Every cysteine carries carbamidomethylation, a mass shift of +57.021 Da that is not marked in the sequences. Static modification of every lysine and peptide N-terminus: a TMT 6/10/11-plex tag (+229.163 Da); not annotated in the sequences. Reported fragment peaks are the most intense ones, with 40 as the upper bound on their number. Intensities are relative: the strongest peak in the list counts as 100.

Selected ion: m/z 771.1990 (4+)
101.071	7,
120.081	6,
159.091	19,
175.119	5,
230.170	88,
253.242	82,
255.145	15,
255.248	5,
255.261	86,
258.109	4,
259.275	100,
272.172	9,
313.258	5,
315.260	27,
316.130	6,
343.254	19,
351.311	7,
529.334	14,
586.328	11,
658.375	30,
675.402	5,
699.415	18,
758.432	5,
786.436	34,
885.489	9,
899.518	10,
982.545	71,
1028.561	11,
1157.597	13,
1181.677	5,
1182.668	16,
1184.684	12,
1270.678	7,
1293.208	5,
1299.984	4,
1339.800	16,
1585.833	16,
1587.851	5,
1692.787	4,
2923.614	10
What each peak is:
y1 +R 175.119
y2 +P 272.172
y5 +SVQ 586.328
y6 +L 699.415
y7 +W 885.489
y8 +P 982.545
y9 +K 1339.800
b1 +I 343.254
b2 +W 529.334
b3 +E 658.375
b4 +Q 786.436
b5 +I 899.518
b6 +E 1028.561
b7 +E 1157.597
b8 +L 1270.678
y2-NH3 255.145
a1 315.260
int EQ 258.109
int WE 316.130
Q immonium 101.071
W immonium 159.091
whole tag 230.170
Candidate sequences:
- IWEQIEELKDKPWLSVQPR (almost certain)
Matched intensity: 54%; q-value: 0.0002; Order not shown by the fragments: K9-D10, S15-Q17

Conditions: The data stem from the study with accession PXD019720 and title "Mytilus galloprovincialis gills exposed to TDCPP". The sample derives from Mytilus galloprovincialis. Digestion enzyme: trypsin. Spectra were acquired on LTQ Orbitrap Elite.